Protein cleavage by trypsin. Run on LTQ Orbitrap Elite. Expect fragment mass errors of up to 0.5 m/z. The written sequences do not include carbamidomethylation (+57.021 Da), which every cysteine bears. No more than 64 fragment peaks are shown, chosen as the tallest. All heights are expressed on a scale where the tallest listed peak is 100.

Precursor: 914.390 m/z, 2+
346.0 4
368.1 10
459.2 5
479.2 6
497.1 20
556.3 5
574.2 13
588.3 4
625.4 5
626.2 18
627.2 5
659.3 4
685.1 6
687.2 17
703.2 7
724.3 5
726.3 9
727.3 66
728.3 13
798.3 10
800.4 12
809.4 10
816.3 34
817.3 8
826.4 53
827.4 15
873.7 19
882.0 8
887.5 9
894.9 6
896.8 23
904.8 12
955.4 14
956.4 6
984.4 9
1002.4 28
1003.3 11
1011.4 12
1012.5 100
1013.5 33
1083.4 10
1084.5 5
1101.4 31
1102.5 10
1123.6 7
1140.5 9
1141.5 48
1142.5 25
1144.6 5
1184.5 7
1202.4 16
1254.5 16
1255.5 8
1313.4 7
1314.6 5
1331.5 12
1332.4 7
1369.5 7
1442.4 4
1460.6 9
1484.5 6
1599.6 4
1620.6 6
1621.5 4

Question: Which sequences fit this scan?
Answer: DIDDDLEGEVTEECGK[Label:2H(4)] - firm, 99%

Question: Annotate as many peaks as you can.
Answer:
* 368.1 = y3
* 459.2 = b4
* 479.2 = y4-H2O
* 497.1 = y4
* 556.3 = b5-H2O
* 574.2 = b5
* 626.2 = y5
* 627.2 = y5 iso1
* 659.3 = a6
* 687.2 = b6
* 727.3 = y6
* 728.3 = y6 iso1
* 798.3 = b7-H2O
* 800.4 = y14^2
* 809.4 = y7-NH3
* 816.3 = b7
* 817.3 = b7 iso1
* 826.4 = y7
* 827.4 = y7 iso1
* 955.4 = y8
* 956.4 = y8 iso1
* 984.4 = b9-H2O
* 1002.4 = b9
* 1003.3 = b9 iso1
* 1012.5 = y9
* 1013.5 = y9 iso1
* 1083.4 = b10-H2O
* 1084.5 = b10-H2O iso1
* 1101.4 = b10
* 1102.5 = b10 iso1
* 1123.6 = y10-H2O
* 1141.5 = y10
* 1142.5 = y10 iso1
* 1184.5 = b11-H2O
* 1202.4 = b11
* 1254.5 = y11
* 1255.5 = y11 iso1
* 1313.4 = b12-H2O
* 1314.6 = b12-H2O iso1
* 1331.5 = b12
* 1332.4 = b12 iso1
* 1369.5 = y12
* 1442.4 = b13-H2O
* 1460.6 = b13
* 1484.5 = y13
* 1599.6 = y14
* 1620.6 = b14
* 1621.5 = b14 iso1

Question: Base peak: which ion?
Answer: m/z 1012.5 is y9: the last 9 residues (GEVTEECGK), charge 1+.

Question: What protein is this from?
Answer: Poly(U)-binding-splicing factor PUF60 (PUF60, Q9UHX1), residues 474 to 489.